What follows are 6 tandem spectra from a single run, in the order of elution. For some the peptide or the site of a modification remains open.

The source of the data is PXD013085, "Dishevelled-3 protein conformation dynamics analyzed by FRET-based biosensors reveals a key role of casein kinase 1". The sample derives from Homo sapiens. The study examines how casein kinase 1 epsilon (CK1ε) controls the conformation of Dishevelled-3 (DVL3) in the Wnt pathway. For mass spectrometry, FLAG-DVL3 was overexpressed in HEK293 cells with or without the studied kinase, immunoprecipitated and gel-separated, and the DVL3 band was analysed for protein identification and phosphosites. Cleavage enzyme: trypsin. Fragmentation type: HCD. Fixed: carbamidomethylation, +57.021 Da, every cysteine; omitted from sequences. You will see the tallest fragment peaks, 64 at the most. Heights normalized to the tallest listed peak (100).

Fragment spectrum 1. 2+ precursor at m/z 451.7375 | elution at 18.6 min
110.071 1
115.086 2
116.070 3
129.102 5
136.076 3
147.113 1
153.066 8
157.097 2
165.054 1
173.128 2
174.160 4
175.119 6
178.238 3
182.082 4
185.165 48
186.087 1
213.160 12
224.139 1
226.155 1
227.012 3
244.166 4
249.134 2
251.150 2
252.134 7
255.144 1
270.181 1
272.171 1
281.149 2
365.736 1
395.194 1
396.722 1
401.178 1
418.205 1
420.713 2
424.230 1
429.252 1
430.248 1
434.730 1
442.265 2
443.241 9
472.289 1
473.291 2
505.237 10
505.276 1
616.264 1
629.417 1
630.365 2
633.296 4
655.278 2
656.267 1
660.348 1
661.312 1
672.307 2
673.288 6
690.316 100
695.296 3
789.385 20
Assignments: 175.119 -> y1 +R, 418.205 -> y3 +NE, 505.237 -> y4 +S, 633.296 -> y5 +Q, 690.316 -> y6 +G, 789.385 -> y7 +V, 395.194 -> y7++, 213.160 -> b2 +IV, 270.181 -> b3 +G, 401.178 -> y3-NH3, 616.264 -> y5-NH3, 672.307 -> y6-H2O, 673.288 -> y6-NH3, 185.165 -> a2, 129.102 -> VG-CO internal, 157.097 -> VG internal, 186.087 -> GQ internal
ID: IVGQSNER
Estimated confidence: 99%
Cleavages seen: 6 of 7 | Peptide ends: one end was not made by the enzyme

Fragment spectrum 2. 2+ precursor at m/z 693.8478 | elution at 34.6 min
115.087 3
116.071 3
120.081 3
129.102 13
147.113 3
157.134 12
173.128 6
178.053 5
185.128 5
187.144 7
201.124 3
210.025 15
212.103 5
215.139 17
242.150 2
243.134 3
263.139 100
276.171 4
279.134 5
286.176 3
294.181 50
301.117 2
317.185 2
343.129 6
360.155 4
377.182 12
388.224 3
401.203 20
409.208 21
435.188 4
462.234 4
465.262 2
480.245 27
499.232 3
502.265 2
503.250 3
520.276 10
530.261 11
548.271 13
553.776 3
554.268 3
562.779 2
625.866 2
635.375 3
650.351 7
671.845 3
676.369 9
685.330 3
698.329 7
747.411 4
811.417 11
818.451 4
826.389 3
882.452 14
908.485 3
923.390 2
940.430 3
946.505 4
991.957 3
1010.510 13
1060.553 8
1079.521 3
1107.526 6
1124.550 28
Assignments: 263.139 -> y2 +PF, 377.182 -> y3 +N, 185.128 -> b2 +AI, 698.329 -> b6, 811.417 -> b7 +L, 882.452 -> b8 +A, 1010.510 -> b9 +Q, 1124.550 -> b10 +N, 562.779 -> b10++, 360.155 -> y3-NH3, 747.411 -> b7-CH4SO, 818.451 -> b8-CH4SO, 946.505 -> b9-CH4SO, 1060.553 -> b10-CH4SO, 1107.526 -> b10-NH3, 553.776 -> b10-H2O++, 554.268 -> b10-NH3++, 157.134 -> a2, 685.330 -> precursor-NH3++, 499.232 -> TM[+15.9949]HL internal, 120.081 -> imm. F
ID: AIQTM[+15.9949]HLAQNPF
Estimated confidence: 98%
Cleavages seen: 6 of 11 | Peptide ends: one end was not made by the enzyme

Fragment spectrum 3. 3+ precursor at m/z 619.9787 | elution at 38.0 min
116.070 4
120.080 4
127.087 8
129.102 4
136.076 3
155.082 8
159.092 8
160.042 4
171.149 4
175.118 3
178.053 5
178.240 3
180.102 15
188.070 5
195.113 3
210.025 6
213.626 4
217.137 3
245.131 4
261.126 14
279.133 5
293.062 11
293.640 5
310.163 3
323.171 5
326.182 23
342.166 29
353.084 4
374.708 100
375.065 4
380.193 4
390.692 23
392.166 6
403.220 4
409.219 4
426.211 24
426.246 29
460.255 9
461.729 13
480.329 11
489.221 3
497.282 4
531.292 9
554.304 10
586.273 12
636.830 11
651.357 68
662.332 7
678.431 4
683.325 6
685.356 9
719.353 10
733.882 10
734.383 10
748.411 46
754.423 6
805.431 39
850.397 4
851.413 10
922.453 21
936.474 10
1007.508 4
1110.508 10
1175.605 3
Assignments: 175.118 -> y1 +R, 426.246 -> y4 +PPG, 213.626 -> y4++, 497.282 -> y5 +A, 554.304 -> y6 +G, 651.357 -> y7 +P, 326.182 -> y7++, 748.411 -> y8 +P, 374.708 -> y8++, 805.431 -> y9 +G, 403.220 -> y9++, 936.474 -> y10 +M, 1007.508 -> y11 +A, 1175.605 -> y13 +PA, 636.830 -> y14++ +P, 685.356 -> y15++ +P, 733.882 -> y16++ +P, 261.126 -> b2 +LM[+15.9949], 392.166 -> b3 +M, 489.221 -> b4 +P, 586.273 -> b5 +P, 683.325 -> b6 +P, 851.413 -> b8 +PA, 922.453 -> b9 +A, 1110.508 -> b11 +MG, 409.219 -> y4-NH3, 127.087 -> GP-CO internal, 155.082 -> GP internal, 195.113 -> PP internal, 323.171 -> PPGA internal, 460.255 -> PPPPA internal, 531.292 -> PPPPAA internal, 734.383 -> y16++ M+1
ID: LM[+15.9949]MPPPPAAMGPPGAPPGR
Estimated confidence: 70%
Other possibilities: LMM[+15.9949]PPPPAAMGPPGAPPGR 25%
The fragments leave the site open.

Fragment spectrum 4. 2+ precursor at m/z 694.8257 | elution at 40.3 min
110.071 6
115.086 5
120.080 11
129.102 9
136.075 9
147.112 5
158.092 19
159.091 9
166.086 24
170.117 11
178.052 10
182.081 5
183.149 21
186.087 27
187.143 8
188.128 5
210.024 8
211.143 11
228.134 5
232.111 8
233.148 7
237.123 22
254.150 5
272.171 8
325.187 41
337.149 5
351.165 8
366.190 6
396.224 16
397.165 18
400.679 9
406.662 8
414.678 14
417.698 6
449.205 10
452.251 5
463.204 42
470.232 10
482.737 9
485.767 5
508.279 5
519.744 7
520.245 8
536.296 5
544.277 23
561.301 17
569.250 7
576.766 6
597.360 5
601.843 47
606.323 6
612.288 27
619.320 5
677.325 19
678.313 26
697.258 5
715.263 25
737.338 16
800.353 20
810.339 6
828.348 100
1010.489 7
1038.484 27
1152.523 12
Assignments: 166.086 -> y1 +F, 237.123 -> y2 +A, 351.165 -> y3 +N, 561.301 -> y5 +PI, 397.165 -> b3 +CVH, 715.263 -> b6 +GTC, 828.348 -> b7 +L, 414.678 -> b7++, 463.204 -> b8++ +P, 1038.484 -> b9 +I, 519.744 -> b9++, 1152.523 -> b10 +N, 576.766 -> b10++, 612.288 -> b11++ +A, 544.277 -> y5-NH3, 697.258 -> b6-H2O, 810.339 -> b7-H2O, 232.111 -> a2, 800.353 -> a7, 1010.489 -> a9, 158.092 -> NA-CO internal, 183.149 -> LP-CO internal, 186.087 -> NA internal, 211.143 -> LP internal, 228.134 -> IN internal, 325.187 -> PIN internal, 396.224 -> PINA internal, 110.071 -> imm. H, 120.080 -> imm. F, 520.245 -> b9++ M+1
ID: CVHGTCLPINAF
Estimated confidence: 99%
Cleavages seen: 7 of 11 | Peptide ends: one end was not made by the enzyme

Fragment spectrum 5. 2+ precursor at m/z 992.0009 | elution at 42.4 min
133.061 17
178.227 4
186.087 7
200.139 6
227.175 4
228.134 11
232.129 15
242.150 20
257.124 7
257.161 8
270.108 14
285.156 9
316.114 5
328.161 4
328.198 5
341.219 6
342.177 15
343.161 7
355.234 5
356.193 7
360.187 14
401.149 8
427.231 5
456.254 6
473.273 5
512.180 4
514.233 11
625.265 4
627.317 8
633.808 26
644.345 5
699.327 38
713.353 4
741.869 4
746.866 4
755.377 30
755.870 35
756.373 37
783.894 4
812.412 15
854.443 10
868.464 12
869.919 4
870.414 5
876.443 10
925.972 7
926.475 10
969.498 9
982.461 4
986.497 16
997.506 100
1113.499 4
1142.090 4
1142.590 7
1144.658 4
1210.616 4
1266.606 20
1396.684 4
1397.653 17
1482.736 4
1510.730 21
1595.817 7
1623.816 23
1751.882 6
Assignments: 133.061 -> y1 +N, 232.129 -> y2 +V, 360.187 -> y3 +Q, 473.273 -> y4 +L, 986.497 -> y9, 186.087 -> b3 +GGA, 285.156 -> b4 +V, 356.193 -> b5 +A, 427.231 -> b6 +A, 755.377 -> b9 +DGR, 868.464 -> b10 +I, 997.506 -> b11 +E, 1266.606 -> b14 +PGD, 633.808 -> b14++, 1397.653 -> b15 +M, 699.327 -> b15++, 1510.730 -> b16 +L, 755.870 -> b16++, 1623.816 -> b17 +L, 812.412 -> b17++, 1751.882 -> b18 +Q, 876.443 -> b18++, 925.972 -> b19++ +V, 342.177 -> y3-H2O, 343.161 -> y3-NH3, 1210.616 -> y11-H2O, 926.475 -> y18-NH3++, 746.866 -> b16-H2O++, 257.161 -> a4, 328.198 -> a5, 1482.736 -> a16, 1595.817 -> a17, 200.139 -> QV-CO internal, 227.175 -> LL internal, 228.134 -> QV internal, 242.150 -> LQ internal, 270.108 -> PGD internal, 341.219 -> LQV internal, 355.234 -> LLQ internal, 401.149 -> PGDM internal, 456.254 -> GRIE internal, 514.233 -> PGDML internal, 627.317 -> PGDMLL internal, 756.373 -> b16++ M+1
ID: GGAVAADGRIEPGDMLLQVN
Estimated confidence: 99%
Cleavages seen: 13 of 19 | Peptide ends: one end was not made by the enzyme

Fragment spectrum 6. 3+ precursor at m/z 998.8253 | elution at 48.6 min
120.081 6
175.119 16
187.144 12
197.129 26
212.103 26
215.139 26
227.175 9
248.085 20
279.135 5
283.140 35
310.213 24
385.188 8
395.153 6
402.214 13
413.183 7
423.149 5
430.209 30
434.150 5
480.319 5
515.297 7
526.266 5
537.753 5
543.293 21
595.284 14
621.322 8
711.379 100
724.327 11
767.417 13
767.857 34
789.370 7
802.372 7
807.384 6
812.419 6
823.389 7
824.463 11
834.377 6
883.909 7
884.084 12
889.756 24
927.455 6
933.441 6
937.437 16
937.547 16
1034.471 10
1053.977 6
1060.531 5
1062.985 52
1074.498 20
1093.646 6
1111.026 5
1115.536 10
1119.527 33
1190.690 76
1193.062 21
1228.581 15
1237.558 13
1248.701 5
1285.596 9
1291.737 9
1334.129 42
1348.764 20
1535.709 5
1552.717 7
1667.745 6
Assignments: 175.119 -> y1 +R, 595.284 -> y5, 724.327 -> y6 +E, 823.389 -> y7 +V, 937.437 -> y8 +N, 1074.498 -> y9 +H, 537.753 -> y9++, 1237.558 -> y10 +Y, 1552.717 -> y12 +W[+15.9949]L, 1667.745 -> y13 +D, 834.377 -> y13++, 883.909 -> y14++ +V, 933.441 -> y15++ +V, 1034.471 -> y17++ +SD, 1062.985 -> y18++ +G, 1119.527 -> y19++ +I, 1193.062 -> y20++ +F, 1228.581 -> y21++ +A, 1285.596 -> y22++ +N, 1334.129 -> y23++ +P, 889.756 -> y23+++, 927.455 -> y24+++ +I, 215.139 -> b2 +IT, 767.857 -> y12-H2O++, 1053.977 -> y18-H2O++, 197.129 -> b2-H2O, 310.213 -> b3-H2O, 187.144 -> a2, 212.103 -> PN internal, 283.140 -> PNA internal, 430.209 -> PNAF internal, 543.293 -> PNAFI internal, 120.081 -> imm. F
ID: ITIPNAFIGSDVVDW[+15.9949]LYHNVEGFTDR
Estimated confidence: 75%
Other possibilities: anything else 25%